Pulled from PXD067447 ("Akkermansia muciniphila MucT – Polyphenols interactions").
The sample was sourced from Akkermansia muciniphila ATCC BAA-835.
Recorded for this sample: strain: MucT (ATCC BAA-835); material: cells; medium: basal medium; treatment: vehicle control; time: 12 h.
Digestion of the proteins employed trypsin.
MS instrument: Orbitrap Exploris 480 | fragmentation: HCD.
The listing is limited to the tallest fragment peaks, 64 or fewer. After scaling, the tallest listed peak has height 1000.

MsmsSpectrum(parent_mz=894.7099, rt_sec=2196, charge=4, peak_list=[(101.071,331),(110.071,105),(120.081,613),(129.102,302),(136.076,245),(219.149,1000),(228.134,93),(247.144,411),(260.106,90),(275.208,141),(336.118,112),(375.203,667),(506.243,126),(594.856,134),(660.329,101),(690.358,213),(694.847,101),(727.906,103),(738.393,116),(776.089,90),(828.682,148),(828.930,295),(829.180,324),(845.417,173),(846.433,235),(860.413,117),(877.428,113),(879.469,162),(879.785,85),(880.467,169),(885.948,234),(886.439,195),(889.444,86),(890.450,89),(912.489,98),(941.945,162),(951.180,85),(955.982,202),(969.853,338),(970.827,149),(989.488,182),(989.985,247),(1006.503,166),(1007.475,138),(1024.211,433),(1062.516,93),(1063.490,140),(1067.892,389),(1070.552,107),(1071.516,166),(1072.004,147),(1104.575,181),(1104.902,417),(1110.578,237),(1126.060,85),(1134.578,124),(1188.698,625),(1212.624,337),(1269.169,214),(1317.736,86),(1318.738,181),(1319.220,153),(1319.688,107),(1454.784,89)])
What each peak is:
275.21	y2
1188.70	y11
594.86	y11++
1317.74	y12
1454.78	y13
727.91	y13++
955.98	y17++
1006.50	y18++
1070.55	y19++
1134.58	y20++
1212.62	y22++
1269.17	y23++
846.43	y23+++
879.47	y24+++
912.49	y25+++
969.85	y27+++
1024.21	y28+++
1067.89	y29+++
1110.58	y30+++
247.14	b2
375.20	b3
506.24	b4
129.10	y1-H2O
1126.06	y20-NH3++
219.15	a2
890.45	precursor-NH3++++
228.13	internal VQ
260.11	internal QM
336.12	internal YGD
101.07	Q immonium
110.07	H immonium
120.08	F immonium
136.08	Y immonium
Top candidate: FVQMYGDVVLGVQKTPDEDHEPFETAIAAIKK
ID confidence: 0.99
Mods: none | Calculated mass: 3574.8018 Da | Precursor mass error: +2.4 ppm | Intensity explained: 62% | Bonds covered: 16 of 31 | Species: Akkermansia muciniphila | Neutral mass: 3574.810 Da